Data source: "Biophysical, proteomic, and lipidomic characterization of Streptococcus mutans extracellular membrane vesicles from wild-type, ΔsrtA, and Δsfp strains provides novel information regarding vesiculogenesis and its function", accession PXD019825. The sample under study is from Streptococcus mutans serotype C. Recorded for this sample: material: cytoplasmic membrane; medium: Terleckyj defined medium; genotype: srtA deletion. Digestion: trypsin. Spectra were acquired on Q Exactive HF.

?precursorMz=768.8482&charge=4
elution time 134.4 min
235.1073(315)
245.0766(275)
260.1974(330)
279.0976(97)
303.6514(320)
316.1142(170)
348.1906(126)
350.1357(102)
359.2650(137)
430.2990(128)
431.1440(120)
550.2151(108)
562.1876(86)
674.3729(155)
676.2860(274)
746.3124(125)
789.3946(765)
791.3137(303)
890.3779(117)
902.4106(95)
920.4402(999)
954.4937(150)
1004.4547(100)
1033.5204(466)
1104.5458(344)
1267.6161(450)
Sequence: SFDEASTMYDSLNSGSIYALMDDEAVLK
Probability correct: 0.90
Molecular formula: C132H202N30O50S2
Theoretical neutral mass: 3071.3627 Da
Precursor error: +0.3 ppm
Explained intensity: 75%
Bonds covered: 12 of 27
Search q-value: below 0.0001
From protein: ABC transporter substrate-binding protein/permease (IGS65_004085, A0AAX1K5A2)
Residues: 407-434
Organism: Streptococcus mutans
Residues whose order the peaks leave open: S1-F2, E4-A5, S6-I17, D23-E24, L27-K28
What each peak is: b2 235.1073, DE internal 245.0766, y2 260.1974, YD internal 279.0976, DEA internal 316.1142, IYA internal 348.1906, b3 350.1357, y3 359.2650, y4 430.2990, b5 550.2151, y6 674.3729, y7 789.3946, y8 920.4402, y9 1033.5204, y10 1104.5458, y11 1267.6161